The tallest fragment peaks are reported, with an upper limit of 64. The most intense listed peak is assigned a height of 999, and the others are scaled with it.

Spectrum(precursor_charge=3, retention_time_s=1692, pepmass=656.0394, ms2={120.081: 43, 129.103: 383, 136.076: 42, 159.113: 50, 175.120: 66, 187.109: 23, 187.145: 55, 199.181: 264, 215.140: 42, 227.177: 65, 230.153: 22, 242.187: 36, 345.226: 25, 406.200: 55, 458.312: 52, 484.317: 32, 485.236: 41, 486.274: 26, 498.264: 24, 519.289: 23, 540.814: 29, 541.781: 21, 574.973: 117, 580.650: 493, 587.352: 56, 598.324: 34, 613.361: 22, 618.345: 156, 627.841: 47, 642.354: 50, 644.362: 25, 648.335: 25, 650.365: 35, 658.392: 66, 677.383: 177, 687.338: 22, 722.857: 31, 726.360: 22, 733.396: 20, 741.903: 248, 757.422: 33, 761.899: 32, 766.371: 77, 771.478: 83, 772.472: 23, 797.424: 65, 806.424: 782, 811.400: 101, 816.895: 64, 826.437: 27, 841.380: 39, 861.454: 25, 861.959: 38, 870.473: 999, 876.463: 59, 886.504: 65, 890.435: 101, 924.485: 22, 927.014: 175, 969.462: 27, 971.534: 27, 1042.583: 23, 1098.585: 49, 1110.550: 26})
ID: LLKEEVRPDDIAEIVAR
Est. probability: 99%
Monoisotopic mass: 1965.0895 Da
Precursor error: +3.5 ppm
Bonds covered: 14 of 16
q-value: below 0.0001
Neutral mass: 1965.096 Da
Order not shown by the fragments: P8-D9, V15-A16
Fragment matches: y15++ 870.473 | y14++ 806.424 | y15+++ 580.650 | a2+ 199.181 | y13++ 741.903 | y12++ 677.383 | y16++ 927.014 | y16+++ 618.345 | y7+ 771.478 | y6+ 658.392 | y1+ 175.120 | y8+ 886.504 | b2+ 227.177 | y14-H2O++ 797.424 | y5+ 587.352 | y4+ 458.312 | y10+ 1098.585 | y11++ 627.841 | y15-NH3++ 861.959 | internal LK 242.187 | p-NH3+++ 650.365 | b10++ 598.324 | b4+ 484.317 | b9++ 540.814 | y3+ 345.226 | b5+ 613.361 | y13-NH3++ 733.396

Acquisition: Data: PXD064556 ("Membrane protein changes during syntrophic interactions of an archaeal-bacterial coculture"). Organisms in this study: Nitratidesulfovibrio vulgaris str. Hildenborough and Methanococcus maripaludis S2. Sample details: material: whole cells; medium: CCMA medium, anaerobic, 37 °C; time: stationary phase. Protease: trypsin. Fragmentation by HCD; spectra measured on Orbitrap Exploris 480.